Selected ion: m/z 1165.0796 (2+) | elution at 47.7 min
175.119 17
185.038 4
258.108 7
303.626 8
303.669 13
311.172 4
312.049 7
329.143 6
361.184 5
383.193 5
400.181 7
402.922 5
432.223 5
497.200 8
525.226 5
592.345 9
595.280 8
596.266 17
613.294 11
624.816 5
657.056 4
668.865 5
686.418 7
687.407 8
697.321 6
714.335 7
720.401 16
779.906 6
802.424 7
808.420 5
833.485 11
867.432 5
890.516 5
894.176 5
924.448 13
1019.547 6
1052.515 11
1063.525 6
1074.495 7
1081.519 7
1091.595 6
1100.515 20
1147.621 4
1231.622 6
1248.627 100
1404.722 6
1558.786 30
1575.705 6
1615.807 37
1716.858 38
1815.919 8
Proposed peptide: GAEAANVTGPGGVPVQGSK[+57.0215]YAADR
Chance of being right: 0.70
Labelled peaks: 175.119 y1, 258.108 b3, 311.172 PGGV internal, 329.143 b4, 361.184 y3, 400.181 b5, 432.223 y4, 497.200 b6-17, 595.280 y5, 596.266 b7-17, 613.294 b7, 697.321 b8-17, 714.335 b8, 779.906 y15^2+, 808.420 y16^2+, 867.432 y7, 924.448 y8, 1052.515 y9, 1063.525 b13-18, 1081.519 b13, 1231.622 y11-17, 1248.627 y11, 1404.722 y13, 1558.786 y15, 1615.807 y16, 1716.858 y17, 1815.919 y18

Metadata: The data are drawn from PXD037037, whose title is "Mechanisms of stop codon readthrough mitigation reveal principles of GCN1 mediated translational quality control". Species listed for the study: Caenorhabditis elegans and Homo sapiens. The proteins had been digested by trypsin. Data were collected with HCD fragmentation on Q Exactive HF.